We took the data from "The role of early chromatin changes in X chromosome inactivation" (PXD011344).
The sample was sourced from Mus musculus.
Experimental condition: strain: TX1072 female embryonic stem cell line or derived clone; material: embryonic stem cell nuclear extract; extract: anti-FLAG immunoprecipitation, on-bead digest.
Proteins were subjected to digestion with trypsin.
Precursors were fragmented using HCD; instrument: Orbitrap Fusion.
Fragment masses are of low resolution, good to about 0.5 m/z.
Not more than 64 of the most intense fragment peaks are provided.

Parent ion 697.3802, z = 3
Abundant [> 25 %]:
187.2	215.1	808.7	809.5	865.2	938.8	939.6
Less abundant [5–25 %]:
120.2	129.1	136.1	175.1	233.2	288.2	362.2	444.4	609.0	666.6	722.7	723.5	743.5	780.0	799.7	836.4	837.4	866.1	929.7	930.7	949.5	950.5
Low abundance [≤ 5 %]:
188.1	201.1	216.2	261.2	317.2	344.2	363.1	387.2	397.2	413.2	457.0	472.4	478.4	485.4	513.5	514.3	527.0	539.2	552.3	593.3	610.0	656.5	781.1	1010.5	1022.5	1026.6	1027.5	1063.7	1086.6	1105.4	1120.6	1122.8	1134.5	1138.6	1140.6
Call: TLFLGNLDITVTENDLRR
Conf.: high
Formula: C91H152N26O30; Monoisotopic mass: 2089.1168 Da; Mass error: +1.0 ppm; Cleavages seen: 9 of 17; Source protein: RNA-binding protein 15 (Rbm15, Q0VBL3); Residues: 374-391; Taxon: Mus musculus; Observed mass: 2089.119 Da
Annotation:
120.2  F immonium
175.1  y1
187.2  a2
215.1  b2
344.2  b3-H2O
362.2  b3
363.1  b3 isotope
444.4  y3
552.3  y9++
609.0  y10++
666.6  y11++
780.0  y13++
808.7  y14++
865.2  y15++
938.8  y16++